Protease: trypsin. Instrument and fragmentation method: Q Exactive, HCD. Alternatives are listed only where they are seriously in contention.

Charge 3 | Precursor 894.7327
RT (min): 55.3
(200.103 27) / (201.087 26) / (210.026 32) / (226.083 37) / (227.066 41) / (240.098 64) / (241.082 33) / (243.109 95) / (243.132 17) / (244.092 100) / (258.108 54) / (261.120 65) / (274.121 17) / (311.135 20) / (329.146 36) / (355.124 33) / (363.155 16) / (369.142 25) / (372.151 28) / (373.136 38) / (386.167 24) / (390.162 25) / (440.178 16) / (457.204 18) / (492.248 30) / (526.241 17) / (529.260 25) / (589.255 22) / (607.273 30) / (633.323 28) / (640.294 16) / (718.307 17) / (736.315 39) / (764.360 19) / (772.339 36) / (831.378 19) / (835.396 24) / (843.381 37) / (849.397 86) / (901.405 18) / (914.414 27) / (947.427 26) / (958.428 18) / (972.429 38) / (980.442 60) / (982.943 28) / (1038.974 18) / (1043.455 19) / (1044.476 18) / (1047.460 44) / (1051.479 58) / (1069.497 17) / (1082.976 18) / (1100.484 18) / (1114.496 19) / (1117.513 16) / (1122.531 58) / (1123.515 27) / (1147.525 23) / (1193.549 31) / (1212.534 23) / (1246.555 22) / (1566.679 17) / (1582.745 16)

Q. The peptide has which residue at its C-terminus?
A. Asparagine, N.

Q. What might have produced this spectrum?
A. SEKFDELMAAANEEKEAAEAQEQN
Probability: 0.99
Close rivals: n/a

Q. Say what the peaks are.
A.
m/z 200.10: int(AQ)
m/z 201.09: int(EA)
m/z 240.10: int(QE-H2O)
m/z 243.11: y2-H2O
m/z 243.13: int(EL)
m/z 244.09: y2-NH3
m/z 258.11: int(QE)
m/z 261.12: y2
m/z 274.12: int(MAA)
m/z 311.14: int(EAQ-H2O)
m/z 329.15: int(EAQ)
m/z 372.15: y3-H2O
m/z 373.14: y3-NH3
m/z 386.17: int(QEQ)
m/z 390.16: y3
m/z 457.20: int(AQEQ)
m/z 492.25: b4
m/z 526.24: b9++
m/z 589.26: y5
m/z 607.27: b5
m/z 718.31: y6
m/z 736.32: b6
m/z 772.34: y14-NH3++
m/z 831.38: b7-H2O
m/z 849.40: b7
m/z 947.43: b17++
m/z 980.44: b8
m/z 982.94: b18++
m/z 1047.46: b19++
m/z 1051.48: b9
m/z 1082.98: b20++
m/z 1100.48: y10-NH3
m/z 1117.51: y10
m/z 1122.53: b10
m/z 1193.55: b11
m/z 1246.56: y11

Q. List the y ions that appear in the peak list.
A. y2, y3, y5, y6, y10 and y11.